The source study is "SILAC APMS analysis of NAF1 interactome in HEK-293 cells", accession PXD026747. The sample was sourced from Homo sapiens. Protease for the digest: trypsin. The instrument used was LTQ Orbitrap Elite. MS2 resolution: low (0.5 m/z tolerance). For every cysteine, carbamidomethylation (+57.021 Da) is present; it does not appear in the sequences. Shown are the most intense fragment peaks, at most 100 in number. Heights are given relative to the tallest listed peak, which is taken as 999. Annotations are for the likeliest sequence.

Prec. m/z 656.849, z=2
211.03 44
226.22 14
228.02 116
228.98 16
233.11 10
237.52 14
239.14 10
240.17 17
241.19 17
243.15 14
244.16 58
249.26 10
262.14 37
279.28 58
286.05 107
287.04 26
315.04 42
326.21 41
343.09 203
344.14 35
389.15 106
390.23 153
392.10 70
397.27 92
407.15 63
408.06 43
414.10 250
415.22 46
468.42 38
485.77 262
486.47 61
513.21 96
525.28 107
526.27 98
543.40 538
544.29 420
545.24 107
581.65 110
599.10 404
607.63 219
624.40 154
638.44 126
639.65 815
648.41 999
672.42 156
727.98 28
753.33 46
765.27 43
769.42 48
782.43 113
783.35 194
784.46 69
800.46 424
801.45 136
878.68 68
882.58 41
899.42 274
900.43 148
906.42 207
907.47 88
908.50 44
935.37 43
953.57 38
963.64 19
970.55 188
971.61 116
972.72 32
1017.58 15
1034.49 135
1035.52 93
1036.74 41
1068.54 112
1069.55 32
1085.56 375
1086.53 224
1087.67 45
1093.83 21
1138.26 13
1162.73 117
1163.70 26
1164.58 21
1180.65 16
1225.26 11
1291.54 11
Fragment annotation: 279.28 [y2 +QK(+4)], 407.15 [y3 +Q], 672.42 [y5 +QH], 800.46 [y6 +Q], 899.42 [y7 +V], 970.55 [y8 +A], 485.77 [y8 2+], 1085.56 [y9 +D], 543.40 [y9 2+], 607.63 [y10 2+ +Q], 228.02 [b2 +VQ], 343.09 [b3 +D], 414.10 [b4 +A], 513.21 [b5 +V], 769.42 [b7 +QQ], 906.42 [b8 +H], 1034.49 [b9 +Q], 262.14 [y2-NH3], 389.15 [y3-H2O], 390.23 [y3-NH3], 782.43 [y6-H2O], 783.35 [y6-NH3], 953.57 [y8-NH3], 1068.54 [y9-NH3], 211.03 [b2-NH3], 326.21 [b3-NH3], 397.27 [b4-NH3], 315.04 [a3], 415.22 [b4 iso1], 784.46 [y6-NH3 iso1], 801.45 [y6 iso1], 900.43 [y7 iso1], 907.47 [b8 iso1], 971.61 [y8 iso1], 1035.52 [b9 iso1], 1069.55 [y9-NH3 iso1], 1086.53 [y9 iso1]
Possible peptides:
1. VQDAVQQHQQK(+4) (confidence 0.99)
Elemental formula: C54H85[2H]4N19O19
Calculated mass: 1311.6833 Da
Bonds covered: 9 of 10
Species: Homo sapiens
Neutral mass: 1311.683 Da
Order not shown by the fragments: Q10-K11